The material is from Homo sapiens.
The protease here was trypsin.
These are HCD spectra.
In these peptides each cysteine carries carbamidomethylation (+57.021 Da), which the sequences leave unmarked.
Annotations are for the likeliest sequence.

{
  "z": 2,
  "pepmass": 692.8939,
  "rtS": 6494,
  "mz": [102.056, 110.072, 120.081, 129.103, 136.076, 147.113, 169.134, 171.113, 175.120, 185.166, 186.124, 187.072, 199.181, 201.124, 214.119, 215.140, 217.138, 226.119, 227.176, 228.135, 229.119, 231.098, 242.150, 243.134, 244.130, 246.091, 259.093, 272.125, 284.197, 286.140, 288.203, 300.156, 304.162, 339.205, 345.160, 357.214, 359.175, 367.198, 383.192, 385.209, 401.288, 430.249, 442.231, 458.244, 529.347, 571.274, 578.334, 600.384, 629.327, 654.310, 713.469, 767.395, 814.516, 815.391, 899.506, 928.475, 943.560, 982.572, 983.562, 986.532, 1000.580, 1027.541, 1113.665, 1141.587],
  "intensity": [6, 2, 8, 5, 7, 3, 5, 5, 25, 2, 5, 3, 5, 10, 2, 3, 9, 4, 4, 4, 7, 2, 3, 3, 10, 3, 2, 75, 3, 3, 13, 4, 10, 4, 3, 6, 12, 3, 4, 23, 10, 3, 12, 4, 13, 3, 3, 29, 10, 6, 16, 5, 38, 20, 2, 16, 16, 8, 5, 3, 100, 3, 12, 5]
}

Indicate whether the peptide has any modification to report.
Yes. The peptide carries the following: carbamylation on the N-terminus.

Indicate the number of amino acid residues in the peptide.
12 residues.

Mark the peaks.
102.056 (imm(E)), 171.113 (internal LG), 175.120 (y1), 187.072 (internal GE), 199.181 (internal LL-CO), 215.140 (internal TL), 227.176 (internal LL), 231.098 (internal ET), 242.150 (internal QL), 244.130 (a2), 272.125 (b2), 284.197 (internal LLG), 288.203 (y2), 300.156 (internal LGE), 357.214 (a3), 367.198 (b3-H2O), 385.209 (b3), 401.288 (y3), 442.231 (b4), 529.347 (y4), 571.274 (b5), 600.384 (y5), 654.310 (b6-H2O), 713.469 (y6), 767.395 (b7-H2O), 814.516 (y7), 943.560 (y8), 982.572 (y9-H2O), 983.562 (y9-NH3), 1000.580 (y9), 1113.665 (y10)

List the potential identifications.
[Carbamyl]-DLLGETLAQLIR (high)

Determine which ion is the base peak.
m/z 1000.580, ion y9, the last 9 residues (GETLAQLIR), charge 1+.

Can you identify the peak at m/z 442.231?
m/z 442.231 = b4; the first 4 residues (DLLG), charge 1+.